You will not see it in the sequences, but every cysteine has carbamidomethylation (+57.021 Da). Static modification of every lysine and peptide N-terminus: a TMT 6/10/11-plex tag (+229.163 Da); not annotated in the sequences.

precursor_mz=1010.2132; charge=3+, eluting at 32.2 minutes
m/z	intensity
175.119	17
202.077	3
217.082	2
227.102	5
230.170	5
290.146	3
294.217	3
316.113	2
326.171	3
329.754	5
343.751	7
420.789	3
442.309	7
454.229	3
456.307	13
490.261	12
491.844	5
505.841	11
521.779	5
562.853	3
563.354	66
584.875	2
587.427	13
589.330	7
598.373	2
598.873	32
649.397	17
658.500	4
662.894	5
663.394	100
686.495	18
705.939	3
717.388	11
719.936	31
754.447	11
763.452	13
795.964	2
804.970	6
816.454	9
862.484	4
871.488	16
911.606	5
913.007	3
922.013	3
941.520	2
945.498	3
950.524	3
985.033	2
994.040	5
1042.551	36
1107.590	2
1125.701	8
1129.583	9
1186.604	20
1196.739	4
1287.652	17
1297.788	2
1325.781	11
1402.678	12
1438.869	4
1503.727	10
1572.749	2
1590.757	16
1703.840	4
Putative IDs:
1. KVPGAVDAELSTDTGSPEVQVSIDR [0.99]
Modifications: only the fixed ones
Chemical formula: C124[13C]8H220N32[15N]2O46
Theoretical neutral mass: 3027.6130 Da
Matched intensity: 92%
From protein: Efflux RND transporter permease subunit (EU348_15835, A0A411DQD1)
Peak annotations: 175.119: y1; 217.082: int TD; 227.102: int PE; 230.170: tag ion; 290.146: y2; 294.217: b1(2+); 316.113: int DAE; 326.171: int PEV; 343.751: b2(2+); 420.789: b4(2+); 454.229: int PEVQ; 456.307: b5(2+); 490.261: y4; 505.841: b6(2+); 521.779: y9(2+); 563.354: b7(2+); 587.427: b1; 589.330: y5; 598.873: b8(2+); 658.500: a2; 663.394: b9(2+); 686.495: b2; 717.388: y6; 719.936: b10(2+); 754.447: b11-H2O(2+); 763.452: b11(2+); 804.970: b12-H2O(2+); 816.454: y7; 862.484: b13-H2O(2+); 871.488: b13(2+); 911.606: b5; 913.007: b14-H2O(2+); 922.013: b14(2+); 941.520: b15-H2O(2+); 945.498: y8; 950.524: b15(2+); 985.033: b16-H2O(2+); 994.040: b16(2+); 1042.551: y9; 1125.701: b7; 1129.583: y10; 1186.604: y11; 1196.739: b8; 1287.652: y12; 1297.788: a9; 1325.781: b9; 1402.678: y13; 1438.869: b10; 1503.727: y14; 1572.749: y15-H2O; 1590.757: y15; 1703.840: y16

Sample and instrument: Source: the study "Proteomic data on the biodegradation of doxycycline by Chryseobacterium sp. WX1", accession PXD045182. The sample is from Chryseobacterium sp. P567. Recorded for this sample: strain: WX1; material: cells; time: 24 h; medium: doxycycline degradation medium. Protease used: trypsin. The measurements used Orbitrap Exploris 480 as the mass spectrometer and HCD for fragmentation.